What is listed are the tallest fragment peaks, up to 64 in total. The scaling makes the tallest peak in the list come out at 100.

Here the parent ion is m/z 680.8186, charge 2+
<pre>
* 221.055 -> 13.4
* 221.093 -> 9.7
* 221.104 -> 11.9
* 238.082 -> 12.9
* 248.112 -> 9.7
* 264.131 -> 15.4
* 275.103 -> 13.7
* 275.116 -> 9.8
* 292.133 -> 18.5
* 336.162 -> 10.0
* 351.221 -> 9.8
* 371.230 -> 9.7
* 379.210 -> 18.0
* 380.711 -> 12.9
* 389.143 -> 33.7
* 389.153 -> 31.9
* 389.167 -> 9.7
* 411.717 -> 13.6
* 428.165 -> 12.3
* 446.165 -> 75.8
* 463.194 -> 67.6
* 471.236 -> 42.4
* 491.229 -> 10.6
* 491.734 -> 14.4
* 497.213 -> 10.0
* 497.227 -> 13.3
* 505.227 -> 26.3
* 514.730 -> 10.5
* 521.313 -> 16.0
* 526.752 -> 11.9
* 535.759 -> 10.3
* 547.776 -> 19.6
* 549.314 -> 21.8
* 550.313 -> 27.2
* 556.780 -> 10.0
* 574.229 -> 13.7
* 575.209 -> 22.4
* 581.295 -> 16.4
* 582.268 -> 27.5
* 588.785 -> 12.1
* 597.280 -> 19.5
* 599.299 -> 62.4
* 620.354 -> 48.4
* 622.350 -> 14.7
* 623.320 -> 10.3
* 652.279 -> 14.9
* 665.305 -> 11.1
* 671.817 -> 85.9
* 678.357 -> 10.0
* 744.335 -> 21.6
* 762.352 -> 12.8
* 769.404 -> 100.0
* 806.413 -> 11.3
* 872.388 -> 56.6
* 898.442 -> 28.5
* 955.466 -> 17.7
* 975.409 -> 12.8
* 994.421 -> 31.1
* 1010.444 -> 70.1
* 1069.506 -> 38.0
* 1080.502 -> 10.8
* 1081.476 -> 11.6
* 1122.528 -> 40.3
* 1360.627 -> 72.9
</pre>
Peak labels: 221.093 (y2) | 471.236 (y4) | 599.299 (y5) | 769.404 (y7) | 898.442 (y8) | 955.466 (y9) | 1069.506 (y10) | 292.133 (b2) | 463.194 (b4) | 762.352 (b7) | 582.268 (y5-NH3) | 526.752 (y10-NH3++) | 275.103 (b2-NH3) | 389.143 (b3-NH3) | 446.165 (b4-NH3) | 574.229 (b5-H2O) | 575.209 (b5-NH3) | 744.335 (b7-H2O) | 872.388 (b8-H2O) | 1010.444 (b9-NH3) | 505.227 (b9-H2O++) | 1122.528 (b10-H2O) | 597.280 (b11-H2O++) | 264.131 (a2) | 671.817 (precursor-H2O++) | 1360.627 (precursor) | 379.210 (IQH internal)
Sequences that fit:
1. QYNGEGIQHLAM - very strong, 99%
Elemental formula: C58H89N17O19S
Calculated mass: 1359.6241 Da
Share of listed intensity explained: 65%
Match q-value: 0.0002
Organism: Caulobacter vibrioides
Observed mass: 1359.623 Da

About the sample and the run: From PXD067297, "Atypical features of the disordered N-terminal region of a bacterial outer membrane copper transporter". The sample was sourced from Caulobacter vibrioides NA1000. Conditions of this sample: strain: NA1000; medium: PYE. Digestion enzyme: trypsin. Run on timsTOF Pro.